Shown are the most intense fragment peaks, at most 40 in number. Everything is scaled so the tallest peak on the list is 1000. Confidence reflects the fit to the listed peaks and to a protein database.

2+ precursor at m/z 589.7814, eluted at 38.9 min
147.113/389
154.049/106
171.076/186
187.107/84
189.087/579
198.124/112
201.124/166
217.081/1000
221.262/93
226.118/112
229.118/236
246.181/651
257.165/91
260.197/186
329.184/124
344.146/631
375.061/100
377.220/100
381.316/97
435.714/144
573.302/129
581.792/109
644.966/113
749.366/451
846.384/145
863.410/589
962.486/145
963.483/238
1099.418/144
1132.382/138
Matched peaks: y1 147.11 | y2 260.20 | y7 749.37 | y8 863.41 | y9 962.49 | b2 217.08 | y8-NH3 846.38 | a2 189.09 | internal-EV-CO 201.12 | internal-EV 229.12
First choice: SEVNGTSEDIK
Est. probability: 99%
Not ruled out: nothing close
Calculated monoisotopic mass: 1177.5463 Da
Mass error: +1.7 ppm
Share of listed intensity explained: 53%
Bond coverage: 5 of 10
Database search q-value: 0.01
Measured neutral mass: 1177.548 Da
Stretches of unproven order: S1-E2, G5-D9

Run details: Taxonomy: Rattus norvegicus. Experimental condition: material: beta cell line (insulinoma cells); extract: anti-FLAG co-immunoprecipitate, on-bead tryptic digest. The digestion used trypsin. Spectra from Q Exactive, fragmentation method HCD.